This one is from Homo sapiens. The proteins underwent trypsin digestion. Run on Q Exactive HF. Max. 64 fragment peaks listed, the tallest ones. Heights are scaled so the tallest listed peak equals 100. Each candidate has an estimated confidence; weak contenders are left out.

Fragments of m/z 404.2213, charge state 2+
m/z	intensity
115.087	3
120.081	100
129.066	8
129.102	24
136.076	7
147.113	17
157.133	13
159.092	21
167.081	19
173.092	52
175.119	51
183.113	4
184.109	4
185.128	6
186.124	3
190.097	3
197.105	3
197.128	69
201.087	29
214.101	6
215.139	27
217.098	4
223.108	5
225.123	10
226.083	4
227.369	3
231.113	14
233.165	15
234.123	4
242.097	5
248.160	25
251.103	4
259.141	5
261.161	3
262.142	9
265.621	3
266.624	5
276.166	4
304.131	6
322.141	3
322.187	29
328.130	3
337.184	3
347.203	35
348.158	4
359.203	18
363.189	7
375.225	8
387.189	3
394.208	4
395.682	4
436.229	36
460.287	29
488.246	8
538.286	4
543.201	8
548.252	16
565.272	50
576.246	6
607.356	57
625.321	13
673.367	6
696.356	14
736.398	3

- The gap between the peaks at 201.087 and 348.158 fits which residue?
  The gap is 147.071, which matches phenylalanine (F), residue mass 147.068.

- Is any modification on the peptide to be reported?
  Nope.

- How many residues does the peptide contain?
  7 residues in total.

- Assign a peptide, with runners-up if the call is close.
  AEFIATR
Chance of being right: 99%

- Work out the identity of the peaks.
  120.081 → Imm-F
173.092 → a2+
175.119 → y1+
201.087 → b2+
259.141 → y2-NH3+
276.166 → y2+
347.203 → y3+
348.158 → b3+
460.287 → y4+
607.356 → y5+
736.398 → y6+